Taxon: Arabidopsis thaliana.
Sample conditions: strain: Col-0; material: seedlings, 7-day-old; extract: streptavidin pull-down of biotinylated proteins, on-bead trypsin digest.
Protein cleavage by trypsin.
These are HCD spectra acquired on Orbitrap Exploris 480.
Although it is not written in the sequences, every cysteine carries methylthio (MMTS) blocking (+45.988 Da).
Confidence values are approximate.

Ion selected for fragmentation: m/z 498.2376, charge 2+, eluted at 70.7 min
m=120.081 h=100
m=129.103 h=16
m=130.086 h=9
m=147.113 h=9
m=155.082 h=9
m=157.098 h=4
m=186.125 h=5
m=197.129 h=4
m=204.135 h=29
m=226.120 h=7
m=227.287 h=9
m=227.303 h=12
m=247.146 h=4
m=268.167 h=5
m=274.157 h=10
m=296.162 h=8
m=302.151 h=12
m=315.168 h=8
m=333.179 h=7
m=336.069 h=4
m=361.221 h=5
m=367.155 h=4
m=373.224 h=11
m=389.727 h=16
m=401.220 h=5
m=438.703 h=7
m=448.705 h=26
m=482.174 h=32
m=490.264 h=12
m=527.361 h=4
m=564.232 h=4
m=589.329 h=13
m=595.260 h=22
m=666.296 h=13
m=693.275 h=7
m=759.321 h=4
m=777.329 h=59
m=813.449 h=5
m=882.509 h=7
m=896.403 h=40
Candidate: VFT(-18.01)AICEGK
Chance of being right: 0.90
Mods: dehydration on T3
Chemical formula: C44H70N10O12S2
Calculated monoisotopic mass: 994.4616 Da
Explained intensity: 65%
Bonds covered: 8 of 8
Order taken from the database: none
Explained peaks: {"147.113": "y1", "204.135": "y2", "333.179": "y3", "482.174": "y4", "595.260": "y5", "666.296": "y6", "896.403": "y8", "448.705": "y8²⁺", "247.146": "b2", "401.220": "b4", "129.103": "y1-H2O", "130.086": "y1-NH3", "186.125": "y2-H2O", "315.168": "y3-H2O", "373.224": "a4", "155.082": "int T(-18.01)A", "268.167": "int T(-18.01)AI", "302.151": "int FT(-18.01)A", "336.069": "int CEG", "120.081": "immonium F"}